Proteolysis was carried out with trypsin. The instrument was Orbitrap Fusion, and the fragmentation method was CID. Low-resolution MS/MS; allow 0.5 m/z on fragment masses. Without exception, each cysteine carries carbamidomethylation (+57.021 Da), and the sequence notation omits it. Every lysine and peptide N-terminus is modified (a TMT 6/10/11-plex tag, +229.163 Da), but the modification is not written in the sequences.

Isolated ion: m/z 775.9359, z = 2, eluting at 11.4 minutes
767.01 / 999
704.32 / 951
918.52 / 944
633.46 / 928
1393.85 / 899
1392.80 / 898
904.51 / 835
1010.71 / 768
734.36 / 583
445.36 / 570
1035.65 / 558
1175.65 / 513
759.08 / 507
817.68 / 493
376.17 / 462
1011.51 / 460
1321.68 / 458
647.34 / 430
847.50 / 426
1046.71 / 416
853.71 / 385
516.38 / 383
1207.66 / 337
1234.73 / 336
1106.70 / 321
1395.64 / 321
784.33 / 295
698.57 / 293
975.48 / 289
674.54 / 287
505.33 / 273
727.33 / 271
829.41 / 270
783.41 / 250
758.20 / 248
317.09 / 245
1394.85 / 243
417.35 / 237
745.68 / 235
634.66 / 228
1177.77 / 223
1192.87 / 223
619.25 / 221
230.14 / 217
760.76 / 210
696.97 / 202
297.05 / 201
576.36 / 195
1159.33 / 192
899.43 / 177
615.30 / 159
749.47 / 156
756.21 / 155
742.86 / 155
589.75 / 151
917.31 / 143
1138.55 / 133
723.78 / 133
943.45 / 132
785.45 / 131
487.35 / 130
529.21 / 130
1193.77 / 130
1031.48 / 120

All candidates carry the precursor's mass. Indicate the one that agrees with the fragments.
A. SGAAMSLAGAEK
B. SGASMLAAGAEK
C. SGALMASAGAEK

Answer: A, SGAAMSLAGAEK.

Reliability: very strong, 99%
Fragment ions: 417.35 is a3 | 445.36 is b3 | 487.35 is y2-H2O | 505.33 is y2 | 516.38 is b4 | 576.36 is y3 | 633.46 is y4 | 634.66 is y4 isotope | 647.34 is b5 | 734.36 is b6 | 767.01 is p-H2O 2+ | 817.68 is y6 | 829.41 is b7-H2O | 847.50 is b7 | 904.51 is y7 | 918.52 is b8 | 975.48 is b9 | 1035.65 is y8 | 1046.71 is b10 | 1106.70 is y9 | 1175.65 is b11 | 1177.77 is y10 | 1234.73 is y11